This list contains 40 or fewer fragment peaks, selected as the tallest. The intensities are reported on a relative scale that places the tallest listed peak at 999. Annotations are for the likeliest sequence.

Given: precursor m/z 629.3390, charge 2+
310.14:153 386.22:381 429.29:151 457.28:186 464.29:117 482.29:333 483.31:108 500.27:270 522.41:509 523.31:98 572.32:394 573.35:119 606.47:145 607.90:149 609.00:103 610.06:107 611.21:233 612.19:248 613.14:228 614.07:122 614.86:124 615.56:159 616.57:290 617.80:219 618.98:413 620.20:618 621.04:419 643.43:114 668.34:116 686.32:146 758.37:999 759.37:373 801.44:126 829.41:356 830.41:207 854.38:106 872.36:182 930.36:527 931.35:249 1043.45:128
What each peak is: [(386.22, "y4"), (457.28, "y5"), (572.32, "y6"), (643.43, "y7"), (758.37, "y8"), (829.41, "y9"), (930.36, "y10"), (1043.45, "y11"), (522.41, "y11²⁺"), (429.29, "b4"), (500.27, "b5"), (686.32, "b7"), (801.44, "b8"), (872.36, "b9"), (310.14, "b3-H2O"), (482.29, "b5-H2O"), (668.34, "b7-H2O"), (854.38, "b9-H2O"), (620.20, "prec-H2O²⁺"), (483.31, "b5-H2O+i"), (573.35, "y6+i"), (759.37, "y8+i"), (830.41, "y9+i"), (931.35, "y10+i")]
Best candidate: LTITADADAPAAK [99%]
Modified residues: none | Calculated monoisotopic mass: 1256.6612 Da | Error: +1.8 ppm | Intensity explained: 68% | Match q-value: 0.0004 | Observed mass: 1256.663 Da | Residues whose order the peaks leave open: L1-T2, P10-K13

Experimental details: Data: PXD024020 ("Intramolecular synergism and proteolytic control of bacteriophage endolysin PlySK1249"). The study covers Streptococcus agalactiae FSL S3-026 and Streptococcus dysgalactiae subsp. equisimilis SK1249. Enzyme used for proteolysis: trypsin. Low-resolution MS/MS; allow 0.5 m/z on fragment masses.